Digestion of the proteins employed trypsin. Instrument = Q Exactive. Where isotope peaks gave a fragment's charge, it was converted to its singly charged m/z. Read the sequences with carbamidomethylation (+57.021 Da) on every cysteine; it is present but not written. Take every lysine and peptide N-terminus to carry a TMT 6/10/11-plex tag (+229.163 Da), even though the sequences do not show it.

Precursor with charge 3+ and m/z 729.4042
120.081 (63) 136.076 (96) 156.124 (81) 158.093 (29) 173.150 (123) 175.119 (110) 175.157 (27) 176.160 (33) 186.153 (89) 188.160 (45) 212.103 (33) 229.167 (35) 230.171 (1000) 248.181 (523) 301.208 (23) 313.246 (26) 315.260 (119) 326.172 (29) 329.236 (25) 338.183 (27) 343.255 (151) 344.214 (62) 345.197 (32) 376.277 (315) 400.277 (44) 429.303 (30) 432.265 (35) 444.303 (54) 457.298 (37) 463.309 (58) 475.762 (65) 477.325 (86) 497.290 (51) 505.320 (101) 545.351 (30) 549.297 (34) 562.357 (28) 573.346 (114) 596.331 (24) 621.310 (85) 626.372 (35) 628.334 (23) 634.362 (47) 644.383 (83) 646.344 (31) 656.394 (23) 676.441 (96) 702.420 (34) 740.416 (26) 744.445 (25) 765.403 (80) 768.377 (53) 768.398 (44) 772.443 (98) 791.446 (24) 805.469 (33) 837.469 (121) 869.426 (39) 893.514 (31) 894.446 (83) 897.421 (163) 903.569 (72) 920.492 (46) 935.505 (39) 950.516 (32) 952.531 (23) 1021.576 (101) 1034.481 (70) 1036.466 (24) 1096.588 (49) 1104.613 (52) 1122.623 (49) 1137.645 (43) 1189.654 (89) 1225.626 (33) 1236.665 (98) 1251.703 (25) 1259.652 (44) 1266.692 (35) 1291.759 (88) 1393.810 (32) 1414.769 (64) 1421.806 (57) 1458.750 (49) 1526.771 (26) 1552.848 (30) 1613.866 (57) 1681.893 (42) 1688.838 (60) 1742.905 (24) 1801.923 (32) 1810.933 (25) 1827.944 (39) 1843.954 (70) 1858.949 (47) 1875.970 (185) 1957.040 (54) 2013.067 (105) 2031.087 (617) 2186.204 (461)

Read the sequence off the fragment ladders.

Precursor m/z 729.4042 at 3+ works out to 2185.191 Da neutral mass.

Reading from the C-terminal end, the y series starts at water plus a proton (19.018):
y1 376.277: +357.259 = K(+229.16)
y2 505.320: +129.043 = E
y3 634.362: +129.042 = E
y4 765.403: +131.041 = M
y5 894.446: +129.043 = E
y6 1251.703: +357.257 = K(+229.16)
y7 1414.769: +163.066 = Y
y9 1613.866: +199.097 = possibly A + Q (order not shown)
y10 1742.905: +129.039 = E
y11 1843.954: +101.049 = T
Last y ion to MH+: 342.24 = L/I with the terminal +229.16

b ions, from the N-terminus, starting at a proton (1.007):
b1 343.255: +342.248 = L/I with the terminal +229.16
b2 444.303: +101.048 = T
b3 573.346: +129.043 = E
b4 644.383: +71.037 = A
b5 772.443: +128.060 = Q
b6 935.505: +163.062 = Y
b8 1421.806: +486.301 = possibly E + K(+229.16) (order not shown)
b9 1552.848: +131.042 = M
b10 1681.893: +129.045 = E
b11 1810.933: +129.040 = E
Last b ion to MH+ minus water: 357.25 = K(+229.16)

The matching sequence is LTEAQYKEMEEK, which has a calculated mass of 2185.191 Da. The mass differences alone cannot distinguish L from I.

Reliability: 0.99
What each peak is:
376.277	y1 +K
505.320	y2 +E
634.362	y3 +E
765.403	y4 +M
894.446	y5 +E
1251.703	y6 +K
1414.769	y7 +Y
1613.866	y9 +AQ
1742.905	y10 +E
1843.954	y11 +T
343.255	b1 +L
444.303	b2 +T
573.346	b3 +E
644.383	b4 +A
772.443	b5 +Q
935.505	b6 +Y
1421.806	b8 +KE
1552.848	b9 +M
1681.893	b10 +E
1810.933	b11 +E
626.372	b4-H2O
315.260	a1
545.351	a3
744.445	a5
1393.810	a8
2186.204	precursor
136.076	imm. Y
230.171	intact tag